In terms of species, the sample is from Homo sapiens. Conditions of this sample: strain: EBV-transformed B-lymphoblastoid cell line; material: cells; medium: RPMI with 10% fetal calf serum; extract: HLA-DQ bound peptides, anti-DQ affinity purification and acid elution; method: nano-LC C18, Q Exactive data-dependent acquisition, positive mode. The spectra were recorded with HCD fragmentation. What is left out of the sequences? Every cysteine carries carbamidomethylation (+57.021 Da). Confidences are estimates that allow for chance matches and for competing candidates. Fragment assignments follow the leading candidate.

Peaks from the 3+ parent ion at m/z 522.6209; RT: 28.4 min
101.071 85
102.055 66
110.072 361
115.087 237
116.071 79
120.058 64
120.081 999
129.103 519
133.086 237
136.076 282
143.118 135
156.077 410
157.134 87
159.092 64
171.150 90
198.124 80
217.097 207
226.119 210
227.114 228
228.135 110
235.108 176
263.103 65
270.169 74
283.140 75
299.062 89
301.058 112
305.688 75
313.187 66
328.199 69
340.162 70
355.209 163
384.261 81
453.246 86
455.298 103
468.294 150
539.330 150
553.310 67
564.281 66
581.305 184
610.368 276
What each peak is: 101.071 [imm(Q)] | 110.072 [imm(H)] | 120.081 [imm(F)] | 156.077 [y1] | 198.124 [int. PQ-CO] | 226.119 [int. PQ] | 227.114 [y2] | 228.135 [int. GGL] | 235.108 [a2] | 263.103 [b2] | 270.169 [y5^2] | 283.140 [int. PQG] | 305.688 [y6^2] | 313.187 [int. AGIA] | 340.162 [int. PQGG] | 355.209 [y3] | 384.261 [int. AAIK] | 453.246 [int. PQGGL] | 468.294 [y4] | 539.330 [y5] | 610.368 [y6]
Peptide call: FDPQGGLAGIAAIKAH
Match confidence: very likely
Other candidates: none
Mods: none; Molecular formula: C71H112N20O20; Bonds covered: 7 of 15; From protein: HLA class II histocompatibility antigen, DO alpha chain (HLA-DOA, P06340); Species: Homo sapiens; Measured neutral mass: 1564.841 Da; Order not fixed by the main ion series: F1-D2, P3-I10